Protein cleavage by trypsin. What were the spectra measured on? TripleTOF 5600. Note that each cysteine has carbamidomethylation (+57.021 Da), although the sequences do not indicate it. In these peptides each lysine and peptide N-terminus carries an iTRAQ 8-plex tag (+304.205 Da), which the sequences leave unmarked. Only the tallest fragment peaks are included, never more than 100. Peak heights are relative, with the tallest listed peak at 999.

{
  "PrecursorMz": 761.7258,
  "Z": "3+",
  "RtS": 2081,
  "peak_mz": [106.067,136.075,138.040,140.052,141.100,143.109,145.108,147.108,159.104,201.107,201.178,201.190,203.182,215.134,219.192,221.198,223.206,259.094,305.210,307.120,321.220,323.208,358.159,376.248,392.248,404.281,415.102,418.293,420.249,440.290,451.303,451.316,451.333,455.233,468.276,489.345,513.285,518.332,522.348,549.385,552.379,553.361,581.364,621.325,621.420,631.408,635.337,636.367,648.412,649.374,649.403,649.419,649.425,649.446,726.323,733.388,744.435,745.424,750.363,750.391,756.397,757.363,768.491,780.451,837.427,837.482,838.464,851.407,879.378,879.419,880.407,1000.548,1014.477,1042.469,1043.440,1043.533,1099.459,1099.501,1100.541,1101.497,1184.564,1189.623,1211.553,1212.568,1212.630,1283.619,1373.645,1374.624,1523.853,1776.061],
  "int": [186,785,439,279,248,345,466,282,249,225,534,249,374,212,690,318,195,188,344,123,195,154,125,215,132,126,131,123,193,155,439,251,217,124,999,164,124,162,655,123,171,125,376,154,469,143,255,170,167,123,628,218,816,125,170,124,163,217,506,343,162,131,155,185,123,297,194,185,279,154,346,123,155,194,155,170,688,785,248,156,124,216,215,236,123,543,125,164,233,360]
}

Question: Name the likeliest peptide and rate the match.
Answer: SGWDEYGIAYGMPTK, probability 0.99

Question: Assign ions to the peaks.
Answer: 451.316 y_1+, 649.419 y_3+, 780.451 y_4+, 837.482 y_5+, 1000.548 y_6+, 392.248 b_1+, 635.337 b_3+, 750.363 b_4+, 879.419 b_5+, 1042.469 b_6+, 1099.501 b_7+, 1212.568 b_8+, 1283.619 b_9+, 631.408 y_3-H2O+, 1014.477 a_6+, 136.075 immonium Y, 305.210 intact tag

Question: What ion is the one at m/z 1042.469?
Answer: The identity of the m/z 1042.469 peak is b_6+: the first 6 residues (SGWDEY), charge 1+.